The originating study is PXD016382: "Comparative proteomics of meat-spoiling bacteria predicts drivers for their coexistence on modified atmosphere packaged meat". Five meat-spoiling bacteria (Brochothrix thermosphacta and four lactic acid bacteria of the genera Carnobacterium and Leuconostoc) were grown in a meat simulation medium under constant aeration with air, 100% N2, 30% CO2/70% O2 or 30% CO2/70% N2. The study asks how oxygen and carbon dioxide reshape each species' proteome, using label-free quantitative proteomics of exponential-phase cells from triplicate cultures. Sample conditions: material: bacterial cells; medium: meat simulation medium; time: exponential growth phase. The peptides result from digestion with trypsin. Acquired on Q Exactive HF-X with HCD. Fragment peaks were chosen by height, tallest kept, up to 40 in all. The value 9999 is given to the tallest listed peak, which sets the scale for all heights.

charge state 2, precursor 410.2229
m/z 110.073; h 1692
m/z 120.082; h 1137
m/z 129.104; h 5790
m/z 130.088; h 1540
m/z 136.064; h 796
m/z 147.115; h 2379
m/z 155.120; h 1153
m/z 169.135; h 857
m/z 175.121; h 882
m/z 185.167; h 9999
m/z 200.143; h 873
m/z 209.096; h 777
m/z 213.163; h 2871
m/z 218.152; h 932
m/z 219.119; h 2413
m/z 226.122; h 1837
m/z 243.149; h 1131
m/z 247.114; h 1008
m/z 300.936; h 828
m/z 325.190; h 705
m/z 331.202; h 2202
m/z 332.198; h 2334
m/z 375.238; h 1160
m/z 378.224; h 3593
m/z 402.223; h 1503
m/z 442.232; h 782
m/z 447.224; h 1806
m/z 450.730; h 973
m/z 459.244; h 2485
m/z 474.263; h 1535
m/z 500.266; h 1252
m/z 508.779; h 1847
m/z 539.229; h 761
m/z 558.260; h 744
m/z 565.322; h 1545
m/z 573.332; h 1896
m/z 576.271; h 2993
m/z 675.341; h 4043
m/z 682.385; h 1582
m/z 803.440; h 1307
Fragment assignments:
- y1 +K, 147.12
- y3 +PS, 331.20
- y5 +IE, 573.33
- b2 +M[Oxidation]V, 247.11
- y1-NH3, 130.09
- y4-H2O, 442.23
- a2, 219.12
- a3, 332.20
Peptide call: M[Oxidation]VIEPSK (leaning); or M[Oxidation]VVPTEK (doubtful)
Another sequence also explains some of the peaks.
Precursor neutral mass: 818.431 Da